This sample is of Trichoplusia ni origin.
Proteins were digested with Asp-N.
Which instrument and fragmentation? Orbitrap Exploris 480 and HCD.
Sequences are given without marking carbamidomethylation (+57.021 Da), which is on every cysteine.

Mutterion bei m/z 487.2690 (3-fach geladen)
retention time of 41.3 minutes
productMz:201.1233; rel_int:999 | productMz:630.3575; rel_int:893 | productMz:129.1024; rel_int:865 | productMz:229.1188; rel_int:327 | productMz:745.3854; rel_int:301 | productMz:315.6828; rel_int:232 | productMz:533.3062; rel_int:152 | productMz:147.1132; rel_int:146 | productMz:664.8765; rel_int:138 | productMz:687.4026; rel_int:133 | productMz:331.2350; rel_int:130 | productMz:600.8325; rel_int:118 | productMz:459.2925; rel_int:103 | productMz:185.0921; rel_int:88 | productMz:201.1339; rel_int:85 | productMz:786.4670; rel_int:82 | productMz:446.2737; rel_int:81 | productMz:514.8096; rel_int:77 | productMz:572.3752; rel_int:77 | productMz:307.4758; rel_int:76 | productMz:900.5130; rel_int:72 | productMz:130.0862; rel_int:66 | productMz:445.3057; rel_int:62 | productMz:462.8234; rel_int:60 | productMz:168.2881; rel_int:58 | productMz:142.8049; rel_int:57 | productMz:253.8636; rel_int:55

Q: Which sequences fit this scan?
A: MKGDKNVDIQALK
ID confidence: secure

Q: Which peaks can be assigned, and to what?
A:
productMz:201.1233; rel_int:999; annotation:unassigned | productMz:630.3575; rel_int:893; annotation:unassigned | productMz:129.1024; rel_int:865; annotation:y1-H2O | productMz:229.1188; rel_int:327; annotation:unassigned | productMz:745.3854; rel_int:301; annotation:unassigned | productMz:315.6828; rel_int:232; annotation:unassigned | productMz:533.3062; rel_int:152; annotation:unassigned | productMz:147.1132; rel_int:146; annotation:y1 | productMz:664.8765; rel_int:138; annotation:y12++ | productMz:687.4026; rel_int:133; annotation:y6 | productMz:331.2350; rel_int:130; annotation:y3 | productMz:600.8325; rel_int:118; annotation:y11++ | productMz:459.2925; rel_int:103; annotation:y4 | productMz:185.0921; rel_int:88; annotation:unassigned | productMz:201.1339; rel_int:85; annotation:unassigned | productMz:786.4670; rel_int:82; annotation:y7 | productMz:446.2737; rel_int:81; annotation:unassigned | productMz:514.8096; rel_int:77; annotation:y9++ | productMz:572.3752; rel_int:77; annotation:y5 | productMz:307.4758; rel_int:76; annotation:unassigned | productMz:900.5130; rel_int:72; annotation:y8 | productMz:130.0862; rel_int:66; annotation:y1-NH3 | productMz:445.3057; rel_int:62; annotation:unassigned | productMz:462.8234; rel_int:60; annotation:unassigned | productMz:168.2881; rel_int:58; annotation:unassigned | productMz:142.8049; rel_int:57; annotation:unassigned | productMz:253.8636; rel_int:55; annotation:unassigned